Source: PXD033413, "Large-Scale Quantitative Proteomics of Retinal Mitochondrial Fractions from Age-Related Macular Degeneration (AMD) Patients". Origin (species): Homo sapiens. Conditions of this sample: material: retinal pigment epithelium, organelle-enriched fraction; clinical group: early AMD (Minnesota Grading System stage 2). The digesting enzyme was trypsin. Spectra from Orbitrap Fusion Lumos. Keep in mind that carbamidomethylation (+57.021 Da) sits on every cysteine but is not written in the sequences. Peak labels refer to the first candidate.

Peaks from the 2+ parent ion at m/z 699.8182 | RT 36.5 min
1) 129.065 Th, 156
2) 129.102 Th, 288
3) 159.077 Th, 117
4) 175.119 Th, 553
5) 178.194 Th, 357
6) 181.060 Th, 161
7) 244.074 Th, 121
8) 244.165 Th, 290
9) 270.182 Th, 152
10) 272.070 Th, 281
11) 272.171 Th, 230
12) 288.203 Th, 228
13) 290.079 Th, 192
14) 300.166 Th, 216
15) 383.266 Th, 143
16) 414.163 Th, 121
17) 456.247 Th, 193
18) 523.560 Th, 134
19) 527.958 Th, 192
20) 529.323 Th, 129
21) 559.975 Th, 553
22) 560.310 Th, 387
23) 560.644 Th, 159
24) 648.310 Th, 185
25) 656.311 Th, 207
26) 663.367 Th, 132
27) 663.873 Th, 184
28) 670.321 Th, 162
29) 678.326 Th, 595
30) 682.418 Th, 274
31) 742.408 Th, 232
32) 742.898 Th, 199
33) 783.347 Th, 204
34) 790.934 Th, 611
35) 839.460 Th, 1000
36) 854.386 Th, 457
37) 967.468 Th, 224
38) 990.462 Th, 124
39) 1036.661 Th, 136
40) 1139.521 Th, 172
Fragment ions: b2 (159.077), y1 (175.119), y2 (272.171), b5-H2O (414.163), y6 (783.347), y7 (854.386), y8 (967.468), y10 (1139.521)
Candidate: TGTGDIATCYSPR
Estimated probability: 0.99
Formula: C57H91N17O22S | Monoisotopic mass: 1397.6245 Da | Error: -1.9 ppm | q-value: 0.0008 | Organism: Homo sapiens | Precursor neutral mass: 1397.622 Da